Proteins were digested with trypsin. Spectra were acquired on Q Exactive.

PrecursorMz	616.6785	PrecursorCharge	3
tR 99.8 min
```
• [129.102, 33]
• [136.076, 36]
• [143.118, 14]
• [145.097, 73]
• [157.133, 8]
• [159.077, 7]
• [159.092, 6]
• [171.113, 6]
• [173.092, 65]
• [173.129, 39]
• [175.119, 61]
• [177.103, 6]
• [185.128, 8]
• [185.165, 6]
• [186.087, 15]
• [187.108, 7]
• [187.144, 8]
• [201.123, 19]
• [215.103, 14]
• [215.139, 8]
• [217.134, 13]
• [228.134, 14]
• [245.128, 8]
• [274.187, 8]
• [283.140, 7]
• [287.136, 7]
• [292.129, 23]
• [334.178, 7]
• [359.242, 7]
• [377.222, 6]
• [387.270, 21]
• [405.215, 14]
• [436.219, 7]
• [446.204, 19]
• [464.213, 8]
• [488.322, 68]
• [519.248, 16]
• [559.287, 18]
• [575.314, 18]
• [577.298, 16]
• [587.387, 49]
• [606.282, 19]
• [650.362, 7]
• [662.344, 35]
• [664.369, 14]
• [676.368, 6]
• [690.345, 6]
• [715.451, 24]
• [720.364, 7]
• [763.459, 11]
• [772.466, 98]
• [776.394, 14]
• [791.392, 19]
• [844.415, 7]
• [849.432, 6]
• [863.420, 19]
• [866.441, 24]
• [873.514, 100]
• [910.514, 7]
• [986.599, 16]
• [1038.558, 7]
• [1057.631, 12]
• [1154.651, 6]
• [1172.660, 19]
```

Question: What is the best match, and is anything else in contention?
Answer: TAAGYLVDALTGQVTLVR - 0.99

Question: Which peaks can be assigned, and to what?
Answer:
| m/z | ion |
|---|---|
| 873.514 | y8 |
| 772.466 | y7 |
| 145.097 | a2 |
| 488.322 | y4 |
| 173.092 | b2 |
| 175.119 | y1 |
| 587.387 | y5 |
| 173.129 | int(VT-CO) |
| 136.076 | imm(Y) |
| 715.451 | y6 |
| 292.129 | int(AGY) |
| 387.270 | y3 |
| 791.392 | b8 |
| 1172.660 | y11 |
| 201.123 | int(VT) |
| 446.204 | b5-H2O |
| 559.287 | b6-H2O |
| 986.599 | y9 |
| 577.298 | b6 |
| 186.087 | int(GQ) |
| 405.215 | int(AGYL) |
| 215.103 | int(VD) |
| 228.134 | int(QV) |
| 1057.631 | y10 |
| 215.139 | int(LT) |
| 464.213 | b5 |
| 274.187 | y2 |
| 187.144 | int(LT-CO) |
| 185.128 | int(AL) |
| 157.133 | int(AL-CO) |
| 159.077 | int(TG) |
| 187.108 | int(VD-CO) |
| 844.415 | b9-H2O |
| 334.178 | int(GYL) |
| 436.219 | a5 |
| 287.136 | int(TGQ) |
| 283.140 | b4-H2O |
| 1154.651 | y11-H2O |
| 676.368 | b7 |

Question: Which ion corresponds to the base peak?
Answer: Identity of m/z 873.514: y8 - the last 8 residues (TGQVTLVR), charge 1+.

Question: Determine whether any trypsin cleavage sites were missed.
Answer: None.